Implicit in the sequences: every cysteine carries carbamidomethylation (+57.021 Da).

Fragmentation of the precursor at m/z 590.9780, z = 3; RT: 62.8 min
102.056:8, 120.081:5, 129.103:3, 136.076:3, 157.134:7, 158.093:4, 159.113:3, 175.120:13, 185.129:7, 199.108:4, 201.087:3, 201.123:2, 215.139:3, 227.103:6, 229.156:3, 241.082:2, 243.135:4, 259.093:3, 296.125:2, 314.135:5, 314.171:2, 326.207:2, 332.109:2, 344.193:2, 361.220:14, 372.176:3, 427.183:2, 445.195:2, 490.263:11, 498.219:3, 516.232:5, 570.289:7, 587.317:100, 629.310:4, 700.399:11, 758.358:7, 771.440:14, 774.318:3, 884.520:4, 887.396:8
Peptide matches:
  LAESDLEELAIPESVR (confidence 99%)
PTMs: none; Molecular formula: C76H127N19O29; Precursor mass error: +4.2 ppm; Backbone bonds with an ion: 12 of 15; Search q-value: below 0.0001
Fragment matches:
102.056:8 = imm E, 120.081:5 = unknown, 129.103:3 = unknown, 136.076:3 = unknown, 157.134:7 = a2, 158.093:4 = y1-NH3, 159.113:3 = unknown, 175.120:13 = y1, 185.129:7 = b2, 199.108:4 = internal PE-CO, 201.087:3 = internal AE, 201.123:2 = unknown, 215.139:3 = internal LE-CO, 227.103:6 = internal PE, 229.156:3 = unknown, 241.082:2 = internal EE-H2O, 243.135:4 = internal LE, 259.093:3 = internal EE, 296.125:2 = internal PES-H2O, 314.135:5 = internal PES, 314.171:2 = b3, 326.207:2 = unknown, 332.109:2 = internal ESD, 344.193:2 = y3-NH3, 361.220:14 = y3, 372.176:3 = internal LEE, 427.183:2 = unknown, 445.195:2 = internal ESDL, 490.263:11 = y4, 498.219:3 = b5-H2O, 516.232:5 = b5, 570.289:7 = y5-NH3, 587.317:100 = y5, 629.310:4 = b6, 700.399:11 = y6, 758.358:7 = b7, 771.440:14 = y7, 774.318:3 = unknown, 884.520:4 = y8, 887.396:8 = b8

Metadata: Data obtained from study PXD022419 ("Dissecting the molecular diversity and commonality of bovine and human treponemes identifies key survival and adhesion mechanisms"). Sample conditions: material: cell pellet. Digestion: trypsin. Instrument of acquisition: Q Exactive.